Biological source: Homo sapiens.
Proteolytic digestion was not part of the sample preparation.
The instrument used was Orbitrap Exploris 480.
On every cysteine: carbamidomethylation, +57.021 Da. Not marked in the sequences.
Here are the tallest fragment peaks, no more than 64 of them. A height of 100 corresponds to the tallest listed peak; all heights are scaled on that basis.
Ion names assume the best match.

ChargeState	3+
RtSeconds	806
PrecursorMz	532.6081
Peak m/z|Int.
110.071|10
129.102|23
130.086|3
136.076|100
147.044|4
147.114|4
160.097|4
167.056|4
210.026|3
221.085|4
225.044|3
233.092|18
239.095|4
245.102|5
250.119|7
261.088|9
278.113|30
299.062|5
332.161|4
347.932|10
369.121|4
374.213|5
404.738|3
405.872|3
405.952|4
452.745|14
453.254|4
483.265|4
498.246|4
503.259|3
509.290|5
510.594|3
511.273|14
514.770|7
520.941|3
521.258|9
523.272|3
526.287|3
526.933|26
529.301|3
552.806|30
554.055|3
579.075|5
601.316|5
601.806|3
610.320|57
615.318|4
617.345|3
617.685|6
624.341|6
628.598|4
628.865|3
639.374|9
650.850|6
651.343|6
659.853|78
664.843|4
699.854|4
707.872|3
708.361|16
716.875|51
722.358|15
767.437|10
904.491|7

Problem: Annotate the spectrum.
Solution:
* 374.213 = y3 +QRA
* 511.273 = y4 +H
* 639.374 = y5 +K
* 767.437 = y6 +Q
* 904.491 = y7 +H
* 452.745 = y7 2+
* 509.290 = y8 2+ +L
* 552.806 = y9 2+ +S
* 610.320 = y10 2+ +D
* 659.853 = y11 2+ +V
* 716.875 = y12 2+ +N
* 278.113 = b2 +YN
* 601.316 = y10-H2O 2+
* 601.806 = y10-NH3 2+
* 650.850 = y11-H2O 2+
* 651.343 = y11-NH3 2+
* 707.872 = y12-H2O 2+
* 708.361 = y12-NH3 2+
* 261.088 = b2-NH3
* 250.119 = a2
* 526.933 = p-NH3 3+
* 110.071 = Imm-H
* 136.076 = Imm-Y

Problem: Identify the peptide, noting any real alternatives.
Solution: YNVDSLHQKHQRA
ID confidence: 99%

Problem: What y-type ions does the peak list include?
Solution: y3, y4, y5, y6, y7, y8, y9, y10, y11 and y12.

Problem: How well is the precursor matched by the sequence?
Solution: We calculate m/z 532.6061, so the error is +3.8 ppm.